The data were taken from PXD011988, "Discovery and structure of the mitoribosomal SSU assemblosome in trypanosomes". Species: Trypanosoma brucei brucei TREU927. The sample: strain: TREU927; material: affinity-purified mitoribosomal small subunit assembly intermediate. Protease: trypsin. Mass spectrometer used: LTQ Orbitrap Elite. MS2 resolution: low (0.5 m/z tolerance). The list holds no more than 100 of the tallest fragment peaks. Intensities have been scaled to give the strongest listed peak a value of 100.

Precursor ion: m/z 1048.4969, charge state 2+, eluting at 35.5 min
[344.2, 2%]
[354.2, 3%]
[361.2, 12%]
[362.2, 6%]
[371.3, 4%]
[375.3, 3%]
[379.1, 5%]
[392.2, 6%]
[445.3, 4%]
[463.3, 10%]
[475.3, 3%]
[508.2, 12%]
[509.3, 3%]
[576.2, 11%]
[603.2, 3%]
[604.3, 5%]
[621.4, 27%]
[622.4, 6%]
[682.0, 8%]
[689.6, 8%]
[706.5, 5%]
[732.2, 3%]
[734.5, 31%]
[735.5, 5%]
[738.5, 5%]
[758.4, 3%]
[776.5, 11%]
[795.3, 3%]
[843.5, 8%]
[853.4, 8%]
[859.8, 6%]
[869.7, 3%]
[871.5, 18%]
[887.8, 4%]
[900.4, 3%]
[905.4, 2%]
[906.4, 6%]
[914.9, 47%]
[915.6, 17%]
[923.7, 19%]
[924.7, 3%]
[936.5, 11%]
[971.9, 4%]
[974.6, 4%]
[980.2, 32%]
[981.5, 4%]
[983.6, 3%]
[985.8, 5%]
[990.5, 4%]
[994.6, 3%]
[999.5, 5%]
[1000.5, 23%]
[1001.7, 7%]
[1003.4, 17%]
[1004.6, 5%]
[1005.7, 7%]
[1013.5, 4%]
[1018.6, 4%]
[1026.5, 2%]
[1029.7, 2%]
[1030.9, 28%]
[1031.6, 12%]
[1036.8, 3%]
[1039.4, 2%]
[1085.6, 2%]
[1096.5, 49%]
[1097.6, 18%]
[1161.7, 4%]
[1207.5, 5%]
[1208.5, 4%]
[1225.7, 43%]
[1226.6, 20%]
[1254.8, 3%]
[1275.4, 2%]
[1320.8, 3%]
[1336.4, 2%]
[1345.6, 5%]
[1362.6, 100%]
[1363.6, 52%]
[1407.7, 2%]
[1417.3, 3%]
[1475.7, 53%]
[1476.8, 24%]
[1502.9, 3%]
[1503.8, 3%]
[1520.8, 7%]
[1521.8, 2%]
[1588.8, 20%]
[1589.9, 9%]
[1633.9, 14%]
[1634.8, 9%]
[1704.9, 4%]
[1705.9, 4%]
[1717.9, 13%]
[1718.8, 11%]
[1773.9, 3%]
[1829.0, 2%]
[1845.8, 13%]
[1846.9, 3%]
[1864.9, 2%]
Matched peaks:
392.2: y3 +C(cam)GR
463.3: y4 +A
576.2: y5 +L
776.5: y7 +SL
936.5: y8 +C(cam)
1096.5: y9 +C(cam)
1225.7: y10 +E
1362.6: y11 +H
682.0: y11^2+
1475.7: y12 +I
738.5: y12^2+
1588.8: y13 +I
1717.9: y14 +E
1845.8: y15 +Q
923.7: y15^2+
980.2: y16^2+ +L
508.2: b4
621.4: b5 +I
734.5: b6 +I
871.5: b7 +H
1000.5: b8 +E
1407.7: b11 +C(cam)C(cam)S
1520.8: b12 +L
1633.9: b13 +L
1704.9: b14 +A
1864.9: b15 +C(cam)
375.3: y3-17
445.3: y4-18
758.4: y7-18
1207.5: y10-18
1345.6: y11-17
361.2: b3-18
604.3: b5-17
983.6: b8-17
706.5: a6
843.5: a7
509.3: b4 isotope
622.4: b5 isotope
735.5: b6 isotope
1001.7: b8 isotope
1097.6: y9 isotope
1226.6: y10 isotope
1363.6: y11 isotope
1476.8: y12 isotope
1521.8: b12 isotope
1589.9: y13 isotope
1634.8: b13 isotope
1705.9: b14 isotope
1718.8: y14 isotope
Sequence: HLQEIIHEC(cam)C(cam)SLLAC(cam)GR
Estimated confidence: confident
Next best: n/a
Modified residues: carbamidomethylation on C9, carbamidomethylation on C10 and carbamidomethylation on C15; Chemical formula: C86H142N28O27S3; Precursor error: +1.5 ppm; Explained intensity: 73%; Backbone bonds with an ion: 15 of 16; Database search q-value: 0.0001; Source protein: Spliced leader RNA PSE-promoter transcription factor, putative (Tb07.27M11.650, Q57WR3); Protein positions: 212-228; Organism: Trypanosoma brucei